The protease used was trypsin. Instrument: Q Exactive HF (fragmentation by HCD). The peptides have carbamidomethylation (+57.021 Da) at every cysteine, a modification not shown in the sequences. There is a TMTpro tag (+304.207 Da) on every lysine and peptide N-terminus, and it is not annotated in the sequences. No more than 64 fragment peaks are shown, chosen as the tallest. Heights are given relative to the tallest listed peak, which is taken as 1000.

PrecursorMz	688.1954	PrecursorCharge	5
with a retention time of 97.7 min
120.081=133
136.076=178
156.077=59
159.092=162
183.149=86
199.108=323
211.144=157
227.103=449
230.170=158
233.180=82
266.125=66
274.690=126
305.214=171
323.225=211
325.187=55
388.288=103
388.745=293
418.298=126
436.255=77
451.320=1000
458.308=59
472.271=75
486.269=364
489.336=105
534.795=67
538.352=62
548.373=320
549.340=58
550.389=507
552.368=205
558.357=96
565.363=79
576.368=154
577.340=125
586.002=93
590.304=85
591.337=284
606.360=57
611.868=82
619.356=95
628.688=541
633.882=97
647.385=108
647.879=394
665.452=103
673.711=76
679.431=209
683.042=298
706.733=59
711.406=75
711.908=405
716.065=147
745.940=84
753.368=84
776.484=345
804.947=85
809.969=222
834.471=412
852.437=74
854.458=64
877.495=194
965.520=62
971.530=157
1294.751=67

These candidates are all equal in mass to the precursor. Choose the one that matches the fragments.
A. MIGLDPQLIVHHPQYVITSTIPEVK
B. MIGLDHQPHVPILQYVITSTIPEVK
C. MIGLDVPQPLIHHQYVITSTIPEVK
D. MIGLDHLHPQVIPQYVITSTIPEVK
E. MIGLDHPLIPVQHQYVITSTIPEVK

MIGLDHPLIPVQHQYVITSTIPEVK, labeled E. How many b and y ions does each candidate match? 13 for A, 15 for B, 14 for C, 15 for D and 21 for E.

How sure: almost certain
Matched peaks:
y1: 451.320
b14^3+: 628.688
y2: 550.389
internal PE: 227.103
b5: 834.471
b9^2+: 647.879
b6^2+: 486.269
y4: 776.484
internal PE-CO: 199.108
b15^3+: 683.042
y4^2+: 388.745
b8^2+: 591.337
b12^2+: 809.969
y3: 679.431
immonium Y: 136.076
intact tag: 305.214
internal PL: 211.144
b6: 971.530
b16^3+: 716.065
b13^3+: 586.002
internal PL-CO: 183.149
internal PVQHQ: 590.304
b11^2+: 745.940
internal PVQHQY: 753.368
b1: 436.255
b9: 1294.751
b7^2+: 534.795
internal QH: 266.125
b2: 549.340
b3: 606.360
internal PVQ: 325.187